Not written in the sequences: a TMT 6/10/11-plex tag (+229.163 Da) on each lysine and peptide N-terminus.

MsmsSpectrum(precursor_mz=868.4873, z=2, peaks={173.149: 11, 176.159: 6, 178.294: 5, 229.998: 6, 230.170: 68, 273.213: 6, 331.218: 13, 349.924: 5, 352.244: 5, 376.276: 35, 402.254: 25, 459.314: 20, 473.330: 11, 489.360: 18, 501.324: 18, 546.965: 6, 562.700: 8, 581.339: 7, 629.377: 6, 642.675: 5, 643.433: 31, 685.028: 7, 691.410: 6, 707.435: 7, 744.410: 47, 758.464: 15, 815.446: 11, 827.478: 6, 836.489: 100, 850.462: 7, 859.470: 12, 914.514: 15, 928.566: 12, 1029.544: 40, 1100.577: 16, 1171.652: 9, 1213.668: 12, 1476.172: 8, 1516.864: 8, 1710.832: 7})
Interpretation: TAVQDAVDALM[Oxidation]K
Match probability: 0.99
Runners-up: none
Theoretical neutral mass: 1734.9592 Da
Error: +0.5 ppm
Matched intensity: 77%
Residues whose order the peaks leave open: none
Identified fragments: intact tag (230.170), b1 (331.218), y1 (376.276), b2 (402.254), y2-CH4SO (459.314), a3 (473.330), b3 (501.324), b4 (629.377), y4-CH4SO (643.433), y4 (707.435), b5 (744.410), y5-CH4SO (758.464), b6 (815.446), precursor-CH4SO^2 (836.489), b7 (914.514), y7-CH4SO (928.566), b8 (1029.544), b9 (1100.577), y9-CH4SO (1171.652), b10 (1213.668)

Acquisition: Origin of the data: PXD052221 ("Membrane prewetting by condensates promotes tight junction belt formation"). Species: Canis lupus familiaris. APEX2 biotin-phenol labelling, SP3 digestion with trypsin, TMT10plex labelling, high-pH fractionation into 6 fractions, nanoLC on Orbitrap Fusion Lumos, data-dependent acquisition. Experimental condition: strain: MDCK-II. The protein sample was treated with trypsin for digestion. Run on Orbitrap Fusion Lumos.